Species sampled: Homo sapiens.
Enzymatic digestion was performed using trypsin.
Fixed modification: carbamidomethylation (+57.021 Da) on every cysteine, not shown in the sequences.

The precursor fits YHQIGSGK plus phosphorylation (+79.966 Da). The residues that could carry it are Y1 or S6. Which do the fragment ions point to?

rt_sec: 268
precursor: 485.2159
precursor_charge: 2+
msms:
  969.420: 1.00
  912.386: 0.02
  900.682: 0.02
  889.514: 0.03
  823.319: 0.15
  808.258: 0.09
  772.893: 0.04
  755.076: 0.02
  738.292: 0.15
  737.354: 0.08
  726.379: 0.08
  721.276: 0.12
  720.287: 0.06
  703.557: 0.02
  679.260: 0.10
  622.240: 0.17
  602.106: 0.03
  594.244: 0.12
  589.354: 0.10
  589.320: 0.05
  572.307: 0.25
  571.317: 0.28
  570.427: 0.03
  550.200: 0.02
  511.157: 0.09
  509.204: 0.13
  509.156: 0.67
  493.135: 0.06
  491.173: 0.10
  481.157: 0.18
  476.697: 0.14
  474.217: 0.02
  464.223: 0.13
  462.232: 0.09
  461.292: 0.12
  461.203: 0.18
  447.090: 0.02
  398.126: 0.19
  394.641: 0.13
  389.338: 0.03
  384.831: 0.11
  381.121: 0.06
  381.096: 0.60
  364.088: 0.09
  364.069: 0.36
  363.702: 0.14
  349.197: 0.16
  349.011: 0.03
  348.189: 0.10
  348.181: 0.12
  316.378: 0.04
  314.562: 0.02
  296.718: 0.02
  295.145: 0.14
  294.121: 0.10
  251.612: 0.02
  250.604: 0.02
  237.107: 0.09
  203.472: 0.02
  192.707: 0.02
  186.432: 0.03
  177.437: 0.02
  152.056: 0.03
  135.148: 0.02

The modification resides on Y1; written in full, Y(ph)HQIGSGK. Placement on Y1 fits b2 at 381.096, b3 at 509.156 and b4 at 622.240; placement on S6 does not.

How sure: very strong, 99%
Assignments: 348.189 -> y4, 363.702 -> y7^2, 381.096 -> b2, 476.697 -> p-17^2, 481.157 -> a3, 509.156 -> b3, 571.317 -> y6-18, 572.307 -> y6-17, 594.244 -> a4, 622.240 -> b4, 679.260 -> b5, 823.319 -> b7, 969.420 -> p